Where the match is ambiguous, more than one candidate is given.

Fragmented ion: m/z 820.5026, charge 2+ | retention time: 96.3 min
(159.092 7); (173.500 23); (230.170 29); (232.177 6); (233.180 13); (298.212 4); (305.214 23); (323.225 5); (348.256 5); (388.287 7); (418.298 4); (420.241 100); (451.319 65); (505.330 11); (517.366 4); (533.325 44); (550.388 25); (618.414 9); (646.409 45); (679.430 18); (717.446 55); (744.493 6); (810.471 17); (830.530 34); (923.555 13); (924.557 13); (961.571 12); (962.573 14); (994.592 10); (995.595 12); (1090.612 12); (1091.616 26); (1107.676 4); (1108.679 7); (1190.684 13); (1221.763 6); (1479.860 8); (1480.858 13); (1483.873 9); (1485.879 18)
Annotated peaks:
- 298.212: ILA internal
- 305.214: intact tag
- 420.241: b1
- 451.319: y1
- 505.330: a2
- 533.325: b2
- 550.388: y2
- 618.414: a3
- 646.409: b3
- 679.430: y3
- 717.446: b4
- 810.471: y4
- 830.530: b5
- 923.555: y5
- 924.557: y5 isotope
- 961.571: b6
- 962.573: b6 isotope
- 994.592: y6
- 995.595: y6 isotope
- 1090.612: b7
- 1107.676: y7
Ranking:
* [+304.2071]-DILALMEVK[+304.2071]	0.99
Elemental formula: C62[13C]14H132N12[15N]4O20S
Precursor mass error: +1.9 ppm
Matched intensity: 72%
Backbone bonds with an ion: 8 of 8
Neutral mass: 1638.991 Da

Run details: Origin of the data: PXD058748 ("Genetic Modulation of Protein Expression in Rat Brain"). The specimen is from Rattus norvegicus. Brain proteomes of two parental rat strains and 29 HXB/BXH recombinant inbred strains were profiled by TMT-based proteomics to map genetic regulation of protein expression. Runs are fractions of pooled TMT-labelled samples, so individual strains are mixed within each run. Whole brain lysed in urea, Lys-C and trypsin digestion, 11-plex or 16-plex TMT labelling, offline basic reversed-phase fractionation, acidic LC-MS/MS on Orbitrap Fusion. Recorded for this sample: material: whole brain. The enzyme used for digestion was trypsin. MS/MS on Orbitrap Fusion, fragmentation by HCD.